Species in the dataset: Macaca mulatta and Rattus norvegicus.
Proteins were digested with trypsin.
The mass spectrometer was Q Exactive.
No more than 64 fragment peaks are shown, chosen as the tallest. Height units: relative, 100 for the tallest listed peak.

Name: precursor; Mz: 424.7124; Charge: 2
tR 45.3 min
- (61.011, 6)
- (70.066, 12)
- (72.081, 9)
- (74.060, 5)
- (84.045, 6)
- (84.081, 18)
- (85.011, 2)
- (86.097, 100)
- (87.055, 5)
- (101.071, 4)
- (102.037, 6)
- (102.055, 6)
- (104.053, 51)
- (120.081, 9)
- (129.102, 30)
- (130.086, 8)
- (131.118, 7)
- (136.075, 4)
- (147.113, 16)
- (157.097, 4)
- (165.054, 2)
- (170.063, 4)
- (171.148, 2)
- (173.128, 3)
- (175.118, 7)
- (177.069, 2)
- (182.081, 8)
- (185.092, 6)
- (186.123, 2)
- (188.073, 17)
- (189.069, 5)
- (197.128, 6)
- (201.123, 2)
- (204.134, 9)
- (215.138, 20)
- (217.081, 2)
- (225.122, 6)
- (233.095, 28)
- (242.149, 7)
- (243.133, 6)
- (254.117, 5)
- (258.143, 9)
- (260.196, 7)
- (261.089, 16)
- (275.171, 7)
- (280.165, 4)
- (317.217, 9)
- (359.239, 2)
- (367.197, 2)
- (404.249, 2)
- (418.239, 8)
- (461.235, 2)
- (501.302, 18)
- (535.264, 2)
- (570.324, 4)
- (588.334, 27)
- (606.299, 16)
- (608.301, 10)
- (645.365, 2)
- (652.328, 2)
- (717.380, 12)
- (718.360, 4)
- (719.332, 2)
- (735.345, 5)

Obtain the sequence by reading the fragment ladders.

The precursor's neutral mass is 847.410 Da, given m/z 424.7124 and charge 2+.

y ions in order from the C-terminus, measured from water plus a proton (19.018):
y1 147.113: +128.095 = K
y2 204.134: +57.021 = G
y3 317.217: +113.083 = L/I
y4 404.249: +87.032 = S
y5 501.302: +97.053 = P
y6 588.334: +87.032 = S
y7 717.380: +129.046 = E
How far from the last y ion to MH+? 131.04 = M

The spectrum matches MESPSLGK, whose calculated mass is 847.411 Da. The steps do not tell L from I, so the letters chosen there are not shown by the ladders.

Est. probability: 99%
Explained peaks:
147.113 → y1
204.134 → y2
317.217 → y3
404.249 → y4
501.302 → y5
588.334 → y6
717.380 → y7
261.089 → b2
129.102 → y1-H2O
130.086 → y1-NH3
186.123 → y2-H2O
242.149 → y5-H2O^2
570.324 → y6-H2O
233.095 → a2
157.097 → SP-CO internal
173.128 → SL-CO internal
185.092 → SP internal
201.123 → SL internal
217.081 → ES internal
258.143 → SLG internal
70.066 → Imm-P
84.045 → Imm-E-H2O
84.081 → Imm-K-NH3
86.097 → Imm-L/I
102.055 → Imm-E
104.053 → Imm-M